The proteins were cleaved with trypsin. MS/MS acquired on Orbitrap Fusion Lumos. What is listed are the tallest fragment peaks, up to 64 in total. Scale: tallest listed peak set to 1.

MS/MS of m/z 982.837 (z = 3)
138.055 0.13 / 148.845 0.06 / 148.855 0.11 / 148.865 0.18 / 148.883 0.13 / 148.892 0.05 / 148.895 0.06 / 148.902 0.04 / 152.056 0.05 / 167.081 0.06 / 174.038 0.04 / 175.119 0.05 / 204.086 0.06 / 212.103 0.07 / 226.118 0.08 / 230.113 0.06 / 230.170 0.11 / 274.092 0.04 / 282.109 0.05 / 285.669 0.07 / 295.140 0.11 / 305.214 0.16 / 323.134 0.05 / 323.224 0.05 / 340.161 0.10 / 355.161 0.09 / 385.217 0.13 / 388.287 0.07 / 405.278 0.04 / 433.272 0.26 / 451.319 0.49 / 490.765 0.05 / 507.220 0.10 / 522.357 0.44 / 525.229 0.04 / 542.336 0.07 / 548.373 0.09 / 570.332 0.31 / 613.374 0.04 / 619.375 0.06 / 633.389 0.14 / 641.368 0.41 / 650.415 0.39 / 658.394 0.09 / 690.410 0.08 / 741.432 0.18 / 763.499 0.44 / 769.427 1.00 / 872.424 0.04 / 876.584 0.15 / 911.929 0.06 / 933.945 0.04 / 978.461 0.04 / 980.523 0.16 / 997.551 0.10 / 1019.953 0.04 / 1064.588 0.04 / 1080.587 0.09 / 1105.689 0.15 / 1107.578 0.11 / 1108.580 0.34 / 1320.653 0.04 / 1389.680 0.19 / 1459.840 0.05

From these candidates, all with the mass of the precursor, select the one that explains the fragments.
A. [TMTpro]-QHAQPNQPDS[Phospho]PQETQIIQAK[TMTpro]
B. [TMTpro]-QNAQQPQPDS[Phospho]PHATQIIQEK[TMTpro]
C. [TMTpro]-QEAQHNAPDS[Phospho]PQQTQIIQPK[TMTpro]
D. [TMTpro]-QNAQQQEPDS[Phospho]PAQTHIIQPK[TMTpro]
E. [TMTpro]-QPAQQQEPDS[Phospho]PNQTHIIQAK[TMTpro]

[TMTpro]-QHAQPNQPDS[Phospho]PQETQIIQAK[TMTpro], labeled A.

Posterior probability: 99%
Interpreted peaks: 212.103 is internal-PN, 226.118 is internal-QP, 230.113 is internal-TQ, 285.669 is b2^2+, 305.214 is cleaved tag, 340.161 is internal-QPN, 355.161 is internal-PQE, 385.217 is b4^2+, 405.278 is a1, 433.272 is b1, 451.319 is y1, 490.765 is b6^2+, 522.357 is y2, 542.336 is a2, 570.332 is b2, 613.374 is a3, 633.389 is y3-NH3, 641.368 is b3, 650.415 is y3, 741.432 is a4, 763.499 is y4, 769.427 is b4, 872.424 is b13-H3PO4^2+, 876.584 is y5, 980.523 is b6, 1080.587 is a7, 1105.689 is y7, 1108.580 is b7, 1320.653 is b9, 1389.680 is b10-H3PO4, 1459.840 is y10